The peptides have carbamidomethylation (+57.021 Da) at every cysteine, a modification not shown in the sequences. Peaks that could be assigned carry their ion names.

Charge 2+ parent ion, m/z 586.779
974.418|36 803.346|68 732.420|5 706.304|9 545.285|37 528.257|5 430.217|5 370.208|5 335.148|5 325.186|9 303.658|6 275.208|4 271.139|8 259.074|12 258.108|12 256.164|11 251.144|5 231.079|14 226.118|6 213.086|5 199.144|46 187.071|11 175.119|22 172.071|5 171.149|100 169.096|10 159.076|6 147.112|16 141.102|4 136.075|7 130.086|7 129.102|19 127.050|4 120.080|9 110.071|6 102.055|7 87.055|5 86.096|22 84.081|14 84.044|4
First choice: no confident match
Neutral mass: 1171.543 Da

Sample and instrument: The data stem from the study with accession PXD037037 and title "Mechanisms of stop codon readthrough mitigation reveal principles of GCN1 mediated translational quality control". Species in the dataset: Caenorhabditis elegans and Homo sapiens. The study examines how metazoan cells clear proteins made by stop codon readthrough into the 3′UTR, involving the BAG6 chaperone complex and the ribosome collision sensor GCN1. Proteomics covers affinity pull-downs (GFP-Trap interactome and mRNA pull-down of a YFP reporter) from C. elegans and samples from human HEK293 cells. Protein cleavage by trypsin. Instrument = Q Exactive HF; fragmentation = HCD.